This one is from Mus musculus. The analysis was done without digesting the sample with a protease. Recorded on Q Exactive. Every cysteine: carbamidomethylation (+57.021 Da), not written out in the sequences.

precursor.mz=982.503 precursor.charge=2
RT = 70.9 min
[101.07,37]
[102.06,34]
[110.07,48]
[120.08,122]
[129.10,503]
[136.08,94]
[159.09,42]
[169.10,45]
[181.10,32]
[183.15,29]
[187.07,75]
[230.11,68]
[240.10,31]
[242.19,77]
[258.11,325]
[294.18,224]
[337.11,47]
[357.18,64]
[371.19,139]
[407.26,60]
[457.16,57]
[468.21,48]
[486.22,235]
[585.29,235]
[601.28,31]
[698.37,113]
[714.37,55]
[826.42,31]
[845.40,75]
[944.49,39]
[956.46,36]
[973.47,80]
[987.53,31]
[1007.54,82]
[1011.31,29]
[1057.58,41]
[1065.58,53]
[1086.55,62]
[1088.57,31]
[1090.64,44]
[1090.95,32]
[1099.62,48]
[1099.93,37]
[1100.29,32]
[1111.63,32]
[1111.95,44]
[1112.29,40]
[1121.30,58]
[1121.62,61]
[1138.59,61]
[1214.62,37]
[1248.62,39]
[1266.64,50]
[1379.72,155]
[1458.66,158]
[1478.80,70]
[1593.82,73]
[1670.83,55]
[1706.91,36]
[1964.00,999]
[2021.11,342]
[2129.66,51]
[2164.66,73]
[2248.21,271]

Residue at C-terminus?
F, phenylalanine.

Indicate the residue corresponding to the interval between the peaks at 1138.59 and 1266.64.
Observed 128.05, residue mass 128.06, matched to glutamine (Q).

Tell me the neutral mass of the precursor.
From (m/z − 1.00728) × 2 we get 1962.991 Da.

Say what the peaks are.
- 294.18: y2
- 407.26: y3
- 1007.54: y8
- 1138.59: y9
- 1266.64: y10
- 1379.72: y11
- 1478.80: y12
- 1593.82: y13
- 1706.91: y14
- 187.07: b2
- 258.11: b3
- 371.19: b4
- 486.22: b5
- 585.29: b6
- 698.37: b7
- 826.42: b8
- 1214.62: b11
- 1458.66: b13
- 1670.83: b15
- 1248.62: y10-H2O
- 240.10: b3-H2O
- 468.21: b5-H2O
- 102.06: a1
- 230.11: a3
- 1964.00: parent
- 242.19: int(LK)
- 357.18: int(GALD)
- 120.08: imm. F

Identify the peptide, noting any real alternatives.
(+42.01)-SGALDVLQMKEEDVLKF - confident, 99%